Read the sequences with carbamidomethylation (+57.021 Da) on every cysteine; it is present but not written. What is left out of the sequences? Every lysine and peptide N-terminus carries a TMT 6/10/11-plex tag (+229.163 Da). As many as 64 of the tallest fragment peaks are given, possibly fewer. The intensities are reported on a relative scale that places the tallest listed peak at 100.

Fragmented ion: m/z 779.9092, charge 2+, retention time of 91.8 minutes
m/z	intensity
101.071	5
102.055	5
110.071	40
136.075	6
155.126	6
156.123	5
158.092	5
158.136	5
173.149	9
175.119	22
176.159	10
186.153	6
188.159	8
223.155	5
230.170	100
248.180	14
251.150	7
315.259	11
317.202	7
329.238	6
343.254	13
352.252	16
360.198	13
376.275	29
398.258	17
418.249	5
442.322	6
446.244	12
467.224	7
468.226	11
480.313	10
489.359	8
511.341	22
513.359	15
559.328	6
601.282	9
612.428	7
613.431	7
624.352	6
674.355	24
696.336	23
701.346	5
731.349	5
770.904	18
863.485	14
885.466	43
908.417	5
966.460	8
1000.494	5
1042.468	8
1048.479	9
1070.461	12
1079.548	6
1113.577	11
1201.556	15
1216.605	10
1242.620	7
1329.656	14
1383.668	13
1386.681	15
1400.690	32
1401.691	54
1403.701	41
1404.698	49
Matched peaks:
376.275	y1
489.359	y2
885.466	y5
1000.494	y6
1113.577	y7
1242.620	y8
317.202	b1
446.244	b2
559.328	b3
674.355	b4
1070.461	b7
418.249	a2
1042.468	a7
770.904	precursor-H2O++
102.055	immonium E
230.170	cleaved tag
First choice: SEIDMNEIK, carrying a sodium ion in place of a proton (+21.982 Da) at an undetermined site, probability 0.90
From protein: Annexin A1 (Anxa1, P10107)
Location: 304-312
Measured neutral mass: 1557.804 Da

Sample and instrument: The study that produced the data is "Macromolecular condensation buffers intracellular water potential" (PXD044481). The biological material was derived from Mus musculus. The sample: material: primary lung fibroblasts; tmt channels: control, hypoosmotic, hyperosmotic, low temperature, high temperature (duplicates) mixed in one run. The enzyme used for digestion was trypsin. Spectra were recorded on Q Exactive using HCD fragmentation.